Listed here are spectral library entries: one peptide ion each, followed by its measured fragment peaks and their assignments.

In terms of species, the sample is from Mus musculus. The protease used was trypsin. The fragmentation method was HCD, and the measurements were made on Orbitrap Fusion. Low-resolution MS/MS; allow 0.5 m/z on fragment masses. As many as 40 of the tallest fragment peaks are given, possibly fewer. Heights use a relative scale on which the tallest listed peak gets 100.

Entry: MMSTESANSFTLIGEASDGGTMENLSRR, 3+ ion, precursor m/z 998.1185
mz:187.0, height:28
mz:235.1, height:36, ann:a2+
mz:263.0, height:19, ann:b2+
mz:300.1, height:8
mz:415.2, height:7
mz:433.2, height:7, ann:b4-H2O+
mz:560.8, height:17, ann:y10++
mz:614.4, height:7
mz:697.5, height:8, ann:y13++
mz:790.4, height:32, ann:y15++
mz:791.5, height:9
mz:846.9, height:24, ann:y16++
mz:876.1, height:7
mz:903.6, height:15, ann:y17++
mz:904.4, height:6
mz:954.3, height:31, ann:y18++
mz:955.7, height:7
mz:1027.6, height:26, ann:y19++
mz:1028.6, height:18
mz:1071.2, height:42, ann:y20++
mz:1072.1, height:19
mz:1128.2, height:60, ann:y21++
mz:1129.1, height:27
mz:1163.8, height:51, ann:y22++
mz:1164.7, height:24
mz:1176.6, height:20
mz:1177.6, height:31
mz:1207.2, height:100, ann:y23++
mz:1208.2, height:51
mz:1262.9, height:14, ann:y24-H2O++ or y24-NH3++
mz:1271.8, height:38, ann:y24++
mz:1272.6, height:16
mz:1273.2, height:7
mz:1322.4, height:33, ann:y25++
mz:1323.2, height:16
mz:1356.8, height:11, ann:y26-H2O++
mz:1365.8, height:93, ann:y26++
mz:1366.6, height:39
mz:1367.4, height:13
mz:1431.4, height:8, ann:y27++
Confidence: confident

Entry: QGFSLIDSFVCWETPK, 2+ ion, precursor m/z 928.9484
mz:186.1, height:38, ann:b2+
mz:244.2, height:78, ann:y2+
mz:288.1, height:27
mz:316.1, height:22, ann:b3-NH3+
mz:333.0, height:57, ann:b3+
mz:345.2, height:37, ann:y3+
mz:384.0, height:24
mz:385.1, height:31
mz:386.2, height:21
mz:402.3, height:25, ann:b4-H2O+
mz:403.1, height:33, ann:b4-NH3+
mz:470.2, height:24
mz:488.4, height:21
mz:498.3, height:70
mz:516.2, height:23, ann:b5-NH3+
mz:518.3, height:21
mz:660.3, height:20, ann:y5+
mz:763.4, height:39, ann:y6+
mz:764.3, height:28
mz:862.4, height:20, ann:y7+
mz:920.1, height:64, ann:p-H2O++
mz:921.0, height:36
mz:961.0, height:19
mz:971.1, height:18
mz:1009.4, height:22, ann:y8+
mz:1078.3, height:21
mz:1094.6, height:23, ann:b10+
mz:1096.4, height:57, ann:y9+
mz:1097.5, height:28, ann:y9+ isotope
mz:1137.6, height:26
mz:1194.6, height:24, ann:y10-NH3+
mz:1211.5, height:100, ann:y10+
mz:1212.6, height:89, ann:y10+ isotope
mz:1224.6, height:18
mz:1245.7, height:31
mz:1324.7, height:85, ann:y11+
mz:1325.7, height:47, ann:y11+ isotope
mz:1326.6, height:32
mz:1524.7, height:40, ann:y13+
mz:1525.8, height:24, ann:y13+ isotope
Confidence: confident

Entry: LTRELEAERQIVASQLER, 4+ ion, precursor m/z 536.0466
mz:129.0, height:9
mz:147.1, height:7
mz:159.1, height:8
mz:173.0, height:18
mz:175.0, height:16, ann:y1+
mz:187.0, height:7
mz:201.2, height:8
mz:216.2, height:7
mz:264.1, height:5
mz:287.2, height:5, ann:y2-NH3+
mz:299.2, height:8
mz:304.2, height:11, ann:y2+
mz:371.5, height:5
mz:409.6, height:7
mz:417.2, height:31, ann:y3+
mz:418.3, height:6, ann:y3+ isotope
mz:438.2, height:16
mz:485.3, height:5
mz:486.3, height:5
mz:528.3, height:15, ann:y4-NH3+
mz:545.4, height:15, ann:y4+
mz:549.7, height:23, ann:b9++
mz:597.3, height:7
mz:599.8, height:13
mz:613.9, height:99, ann:b10++
mz:615.0, height:27
mz:632.3, height:28, ann:y5+
mz:656.5, height:55
mz:657.5, height:17
mz:670.5, height:100, ann:b11++
mz:703.4, height:38, ann:y6+
mz:705.7, height:17
mz:720.0, height:47, ann:b12++
mz:755.3, height:31, ann:b13++
mz:756.3, height:13
mz:789.9, height:13, ann:b14-H2O++
mz:807.9, height:7
mz:811.5, height:4
mz:831.4, height:4
mz:862.9, height:8, ann:b15++
Confidence: confident

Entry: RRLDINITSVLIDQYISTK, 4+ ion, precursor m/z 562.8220
mz:120.1, height:19
mz:128.9, height:15
mz:147.1, height:15, ann:y1+
mz:159.1, height:16
mz:173.1, height:16
mz:175.1, height:20
mz:244.0, height:11
mz:274.1, height:10
mz:279.3, height:78
mz:335.1, height:14, ann:y3+
mz:345.5, height:13
mz:347.1, height:18
mz:384.6, height:13
mz:448.0, height:13
mz:460.2, height:27
mz:461.3, height:12
mz:465.6, height:11
mz:526.3, height:28, ann:b9-H2O++
mz:535.4, height:79, ann:b9++
mz:557.3, height:76
mz:558.3, height:58
mz:575.8, height:31
mz:585.0, height:100, ann:b10++
mz:611.4, height:26, ann:y5+
mz:641.6, height:91, ann:b11++
mz:643.3, height:19
mz:648.3, height:44
mz:677.3, height:22
mz:697.9, height:18, ann:b12++
mz:722.9, height:23
mz:739.6, height:16, ann:y6+
mz:755.6, height:17, ann:b13++
mz:819.5, height:14, ann:b14++
mz:830.4, height:14
mz:831.5, height:25
mz:832.4, height:20
mz:833.4, height:12
mz:854.4, height:23, ann:y7+
mz:967.5, height:11, ann:y8+
mz:979.6, height:11
Confidence: confident